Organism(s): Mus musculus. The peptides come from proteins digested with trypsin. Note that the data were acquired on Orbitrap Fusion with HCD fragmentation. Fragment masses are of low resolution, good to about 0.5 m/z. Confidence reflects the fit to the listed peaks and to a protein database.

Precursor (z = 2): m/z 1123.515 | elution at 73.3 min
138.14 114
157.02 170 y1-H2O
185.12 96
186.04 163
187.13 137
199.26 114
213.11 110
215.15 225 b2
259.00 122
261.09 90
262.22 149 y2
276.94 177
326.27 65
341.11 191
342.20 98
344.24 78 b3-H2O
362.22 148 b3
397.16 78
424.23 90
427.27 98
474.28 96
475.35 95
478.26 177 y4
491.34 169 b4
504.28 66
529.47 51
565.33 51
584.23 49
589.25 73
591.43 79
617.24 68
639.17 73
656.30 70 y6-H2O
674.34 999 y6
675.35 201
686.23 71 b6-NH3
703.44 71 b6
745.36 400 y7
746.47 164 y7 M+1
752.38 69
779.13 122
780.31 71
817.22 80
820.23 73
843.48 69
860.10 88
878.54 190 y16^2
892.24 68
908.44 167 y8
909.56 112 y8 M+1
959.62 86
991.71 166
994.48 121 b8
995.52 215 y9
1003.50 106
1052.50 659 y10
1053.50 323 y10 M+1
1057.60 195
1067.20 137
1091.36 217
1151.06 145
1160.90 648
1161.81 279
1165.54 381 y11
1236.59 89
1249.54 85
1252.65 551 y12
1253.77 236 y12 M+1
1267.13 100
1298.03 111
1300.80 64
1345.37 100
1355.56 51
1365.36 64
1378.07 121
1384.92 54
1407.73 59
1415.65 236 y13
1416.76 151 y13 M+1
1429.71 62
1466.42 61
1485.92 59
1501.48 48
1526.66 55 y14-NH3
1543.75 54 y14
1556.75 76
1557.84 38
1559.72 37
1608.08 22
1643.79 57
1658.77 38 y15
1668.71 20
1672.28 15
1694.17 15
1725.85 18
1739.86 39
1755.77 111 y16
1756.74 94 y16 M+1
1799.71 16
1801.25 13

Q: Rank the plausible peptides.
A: TLM[Oxidation]EPDQYSLGSYAPVSESR
Conf.: high

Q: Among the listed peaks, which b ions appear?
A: b2, b3, b4, b6 and b8.

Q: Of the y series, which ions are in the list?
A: y2, y4, y6, y7, y8, y9, y10, y11, y12, y13, y14, y15 and y16.

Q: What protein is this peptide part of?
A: Rap guanine nucleotide exchange factor 2 (Rapgef2, Q8CHG7), residues 1192 to 1211.

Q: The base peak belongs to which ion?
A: It is y6 at m/z 674.34: the last 6 residues (PVSESR), charge 1+.